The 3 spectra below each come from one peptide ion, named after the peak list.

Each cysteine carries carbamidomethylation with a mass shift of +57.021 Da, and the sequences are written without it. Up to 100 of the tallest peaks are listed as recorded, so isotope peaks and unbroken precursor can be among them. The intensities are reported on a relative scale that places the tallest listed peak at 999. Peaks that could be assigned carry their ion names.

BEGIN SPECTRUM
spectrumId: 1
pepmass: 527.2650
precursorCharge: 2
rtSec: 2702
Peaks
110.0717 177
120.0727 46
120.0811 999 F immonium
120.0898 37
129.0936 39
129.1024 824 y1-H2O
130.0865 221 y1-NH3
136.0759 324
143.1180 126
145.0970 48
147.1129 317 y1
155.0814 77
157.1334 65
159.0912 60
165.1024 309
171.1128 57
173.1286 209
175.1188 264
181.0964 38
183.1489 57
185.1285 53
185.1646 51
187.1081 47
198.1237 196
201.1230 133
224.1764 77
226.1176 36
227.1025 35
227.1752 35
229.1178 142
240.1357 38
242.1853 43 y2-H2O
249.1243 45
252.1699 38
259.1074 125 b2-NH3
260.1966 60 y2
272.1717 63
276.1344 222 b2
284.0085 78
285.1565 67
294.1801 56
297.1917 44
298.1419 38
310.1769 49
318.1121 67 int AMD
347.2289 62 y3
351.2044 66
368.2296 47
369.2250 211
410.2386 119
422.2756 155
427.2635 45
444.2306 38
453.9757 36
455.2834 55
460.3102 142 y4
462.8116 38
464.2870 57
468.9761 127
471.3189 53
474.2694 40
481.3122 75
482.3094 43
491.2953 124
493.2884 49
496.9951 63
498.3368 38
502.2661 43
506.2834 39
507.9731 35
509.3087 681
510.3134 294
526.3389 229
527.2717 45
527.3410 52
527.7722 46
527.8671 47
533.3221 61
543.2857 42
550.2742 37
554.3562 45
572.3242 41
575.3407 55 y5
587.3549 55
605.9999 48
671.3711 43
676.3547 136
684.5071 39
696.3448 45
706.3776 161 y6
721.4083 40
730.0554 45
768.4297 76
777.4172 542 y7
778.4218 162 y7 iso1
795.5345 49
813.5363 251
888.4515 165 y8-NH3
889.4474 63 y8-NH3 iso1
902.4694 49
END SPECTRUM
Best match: FQAMDISLK isolated at M+1
Estimated probability: 0.90
From protein: Cell division control protein 45 homolog (CDC45, O75419)
Order not shown by the fragments: F1-Q2

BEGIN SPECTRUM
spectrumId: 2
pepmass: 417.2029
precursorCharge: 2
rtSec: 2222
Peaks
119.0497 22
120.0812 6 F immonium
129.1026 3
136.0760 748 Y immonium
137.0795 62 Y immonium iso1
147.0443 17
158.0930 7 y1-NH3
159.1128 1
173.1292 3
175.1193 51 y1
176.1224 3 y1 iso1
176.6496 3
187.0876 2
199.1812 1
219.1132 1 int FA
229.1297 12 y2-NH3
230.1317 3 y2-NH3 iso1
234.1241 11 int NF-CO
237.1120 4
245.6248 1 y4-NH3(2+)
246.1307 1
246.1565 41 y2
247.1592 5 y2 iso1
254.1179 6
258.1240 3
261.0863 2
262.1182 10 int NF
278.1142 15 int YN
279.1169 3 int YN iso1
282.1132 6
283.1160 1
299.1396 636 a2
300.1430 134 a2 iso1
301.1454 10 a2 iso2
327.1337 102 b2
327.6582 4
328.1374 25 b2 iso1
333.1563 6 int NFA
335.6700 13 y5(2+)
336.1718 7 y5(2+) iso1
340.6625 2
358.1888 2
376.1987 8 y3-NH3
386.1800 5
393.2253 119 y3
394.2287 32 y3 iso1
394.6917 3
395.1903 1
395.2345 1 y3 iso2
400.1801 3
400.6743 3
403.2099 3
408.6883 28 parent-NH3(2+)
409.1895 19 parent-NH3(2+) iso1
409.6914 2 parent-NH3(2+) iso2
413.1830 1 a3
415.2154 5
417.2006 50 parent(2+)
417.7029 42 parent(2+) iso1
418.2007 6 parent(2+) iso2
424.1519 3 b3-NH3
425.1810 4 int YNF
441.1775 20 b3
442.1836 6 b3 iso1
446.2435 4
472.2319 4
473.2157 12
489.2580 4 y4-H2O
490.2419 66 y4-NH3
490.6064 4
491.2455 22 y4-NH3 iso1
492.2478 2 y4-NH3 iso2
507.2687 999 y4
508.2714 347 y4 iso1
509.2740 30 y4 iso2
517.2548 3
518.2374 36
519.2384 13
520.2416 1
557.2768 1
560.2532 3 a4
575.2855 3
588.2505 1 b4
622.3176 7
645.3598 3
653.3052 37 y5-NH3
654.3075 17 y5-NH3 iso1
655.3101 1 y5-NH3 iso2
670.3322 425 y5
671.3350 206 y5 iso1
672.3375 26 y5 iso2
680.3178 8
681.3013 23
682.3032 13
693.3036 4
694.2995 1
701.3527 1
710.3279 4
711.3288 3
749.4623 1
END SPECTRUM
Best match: YYNFAR
Estimated probability: 0.99
Mass error: +5.3 ppm
From protein: Transmembrane emp24 domain-containing protein 6 (TMED6, Q8WW62)
Order not shown by the fragments: none

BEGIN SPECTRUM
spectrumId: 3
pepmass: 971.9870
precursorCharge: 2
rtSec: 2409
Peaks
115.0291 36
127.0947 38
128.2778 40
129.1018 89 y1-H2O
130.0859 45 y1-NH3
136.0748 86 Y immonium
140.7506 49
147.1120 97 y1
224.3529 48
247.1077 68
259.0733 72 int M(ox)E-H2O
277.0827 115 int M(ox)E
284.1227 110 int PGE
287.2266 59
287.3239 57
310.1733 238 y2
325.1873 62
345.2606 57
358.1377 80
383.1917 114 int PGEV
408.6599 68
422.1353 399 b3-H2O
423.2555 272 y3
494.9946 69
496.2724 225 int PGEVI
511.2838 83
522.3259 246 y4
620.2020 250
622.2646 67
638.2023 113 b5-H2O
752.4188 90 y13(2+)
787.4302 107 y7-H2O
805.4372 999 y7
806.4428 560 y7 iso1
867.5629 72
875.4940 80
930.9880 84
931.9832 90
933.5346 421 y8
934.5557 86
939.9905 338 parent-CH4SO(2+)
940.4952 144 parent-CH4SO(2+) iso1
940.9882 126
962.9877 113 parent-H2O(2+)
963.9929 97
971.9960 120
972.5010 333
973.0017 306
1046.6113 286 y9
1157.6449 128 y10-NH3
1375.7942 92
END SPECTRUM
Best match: EYM(ox)ESLQLKPGEVIYK
Estimated probability: 0.98
Mass error: -8.4 ppm
From protein: Palmitoyltransferase ZDHHC7 (ZDHHC7, Q9NXF8)
Order not shown by the fragments: E1-M3, E4-Q7, P10-E12

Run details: The sample material stems from Homo sapiens. Digestion enzyme: trypsin. Fragment ions were generated by HCD.